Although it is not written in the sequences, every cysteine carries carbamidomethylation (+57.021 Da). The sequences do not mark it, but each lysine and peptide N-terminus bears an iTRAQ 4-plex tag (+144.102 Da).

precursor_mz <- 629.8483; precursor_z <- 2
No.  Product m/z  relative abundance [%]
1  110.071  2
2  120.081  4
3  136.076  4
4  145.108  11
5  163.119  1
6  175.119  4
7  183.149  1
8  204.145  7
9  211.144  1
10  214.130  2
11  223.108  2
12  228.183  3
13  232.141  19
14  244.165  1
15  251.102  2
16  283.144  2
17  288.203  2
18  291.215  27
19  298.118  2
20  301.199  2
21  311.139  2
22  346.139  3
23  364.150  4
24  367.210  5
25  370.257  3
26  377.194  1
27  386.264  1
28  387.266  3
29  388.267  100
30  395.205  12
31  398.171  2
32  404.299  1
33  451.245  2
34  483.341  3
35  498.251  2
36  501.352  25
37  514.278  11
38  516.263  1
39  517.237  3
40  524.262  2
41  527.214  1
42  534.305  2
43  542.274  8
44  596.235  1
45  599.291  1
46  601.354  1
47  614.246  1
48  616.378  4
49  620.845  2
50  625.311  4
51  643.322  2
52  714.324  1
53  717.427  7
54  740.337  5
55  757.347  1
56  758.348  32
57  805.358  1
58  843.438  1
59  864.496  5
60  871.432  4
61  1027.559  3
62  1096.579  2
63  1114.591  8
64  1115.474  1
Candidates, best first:
  SYFTDLPK (confidence 99%)
Modified residues: only the fixed ones | Monoisotopic mass: 1257.6849 Da | Error: -2.2 ppm | Share of listed intensity explained: 84% | Backbone bonds with an ion: 7 of 7 | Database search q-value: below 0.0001 | Protein's organism: Mus musculus | Precursor neutral mass: 1257.682 Da
Labelled peaks:
mz,ion
291.22,y1
388.27,y2
501.35,y3
616.38,y4
717.43,y5
864.50,y6
1027.56,y7
514.28,y7²⁺
232.14,b1
395.21,b2
542.27,b3
643.32,b4
758.35,b5
871.43,b6
370.26,y2-H2O
483.34,y3-H2O
377.19,b2-H2O
524.26,b3-H2O
625.31,b4-H2O
740.34,b5-H2O
204.15,a1
367.21,a2
843.44,a6
620.85,precursor-H2O²⁺
183.15,int(LP-CO)
211.14,int(LP)
283.14,int(YF-CO)
311.14,int(YF)
346.14,int(FTD-H2O)
364.15,int(FTD)
527.21,int(YFTD)
120.08,imm. F
136.08,imm. Y
145.11,cleaved tag

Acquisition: Sample origin: Mus musculus. Conditions of this sample: material: sperm; itraq mix: Cmtm4 knockout and wild type. The peptides result from digestion with trypsin. The mass spectrometer was Q Exactive.